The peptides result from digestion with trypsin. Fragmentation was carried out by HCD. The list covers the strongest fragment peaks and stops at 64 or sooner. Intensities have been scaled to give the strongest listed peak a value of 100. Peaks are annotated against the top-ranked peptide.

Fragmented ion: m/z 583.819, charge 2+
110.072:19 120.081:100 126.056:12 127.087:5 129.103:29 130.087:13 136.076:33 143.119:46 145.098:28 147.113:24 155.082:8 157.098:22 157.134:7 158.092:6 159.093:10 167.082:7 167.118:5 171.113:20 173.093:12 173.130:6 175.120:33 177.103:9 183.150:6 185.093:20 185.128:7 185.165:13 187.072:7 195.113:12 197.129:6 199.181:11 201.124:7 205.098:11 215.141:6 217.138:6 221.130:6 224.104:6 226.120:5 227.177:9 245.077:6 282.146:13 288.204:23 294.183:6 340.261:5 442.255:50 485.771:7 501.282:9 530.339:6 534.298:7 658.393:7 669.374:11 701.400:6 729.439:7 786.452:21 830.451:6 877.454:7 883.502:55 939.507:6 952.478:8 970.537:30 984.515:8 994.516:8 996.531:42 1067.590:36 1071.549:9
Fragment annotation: 175.12: y1+ | 669.37: y5+ | 939.51: y9+ | 996.53: y10+ | 171.11: b2+ | 158.09: y1-NH3+ | 143.12: a2+ | 120.08: immonium F
Top candidate: AVGGGGVFVFTR (90%)
PTMs: none
Share of listed intensity explained: 27%
Bonds covered: 4 of 11
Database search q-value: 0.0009